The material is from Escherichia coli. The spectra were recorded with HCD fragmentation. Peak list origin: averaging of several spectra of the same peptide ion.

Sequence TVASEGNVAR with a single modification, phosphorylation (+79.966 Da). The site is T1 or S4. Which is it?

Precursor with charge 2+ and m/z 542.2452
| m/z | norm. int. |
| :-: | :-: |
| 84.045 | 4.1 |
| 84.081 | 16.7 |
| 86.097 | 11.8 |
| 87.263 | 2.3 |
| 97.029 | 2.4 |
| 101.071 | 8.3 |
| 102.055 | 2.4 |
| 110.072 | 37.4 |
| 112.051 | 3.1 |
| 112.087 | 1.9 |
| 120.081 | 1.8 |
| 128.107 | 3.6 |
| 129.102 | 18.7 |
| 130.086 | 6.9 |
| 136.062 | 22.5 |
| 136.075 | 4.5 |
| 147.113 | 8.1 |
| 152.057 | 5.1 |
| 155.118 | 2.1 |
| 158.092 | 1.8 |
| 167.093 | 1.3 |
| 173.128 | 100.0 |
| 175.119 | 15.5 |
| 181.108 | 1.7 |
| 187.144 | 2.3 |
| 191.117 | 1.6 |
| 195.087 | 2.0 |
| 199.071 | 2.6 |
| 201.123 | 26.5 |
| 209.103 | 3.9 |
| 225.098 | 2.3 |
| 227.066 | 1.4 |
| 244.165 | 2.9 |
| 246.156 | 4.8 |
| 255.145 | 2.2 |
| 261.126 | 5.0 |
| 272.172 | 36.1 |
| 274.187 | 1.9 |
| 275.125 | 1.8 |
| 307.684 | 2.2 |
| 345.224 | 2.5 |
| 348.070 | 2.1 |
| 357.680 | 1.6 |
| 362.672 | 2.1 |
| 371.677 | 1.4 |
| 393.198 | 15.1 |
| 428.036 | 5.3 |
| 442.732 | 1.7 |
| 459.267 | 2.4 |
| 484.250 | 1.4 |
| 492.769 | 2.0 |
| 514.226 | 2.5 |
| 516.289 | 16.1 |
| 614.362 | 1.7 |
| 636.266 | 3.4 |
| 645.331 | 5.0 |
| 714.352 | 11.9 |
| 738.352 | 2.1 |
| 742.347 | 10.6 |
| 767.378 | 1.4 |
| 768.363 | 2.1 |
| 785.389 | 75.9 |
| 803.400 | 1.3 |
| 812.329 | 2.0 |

Putting the modification on S4 matches b2 at 201.123 and y7 at 812.329; putting it on T1 does not. The position is S4, as in TVAS(ph)EGNVAR.

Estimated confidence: confident, 99%
Assignments: a2 173.13, y8-98 785.39, b2 201.12, y5 516.29, y1 175.12, y8-98^2+ 393.20, y7-98 714.35, y6 645.33, y2 246.16, imm(E-18) 84.05, a3 244.17, y3 345.22, imm(E) 102.06, y4 459.27, y7 812.33, imm(R-17) 112.09, y1-17 158.09, y9-98^2+ 442.73, y7-98^2+ 357.68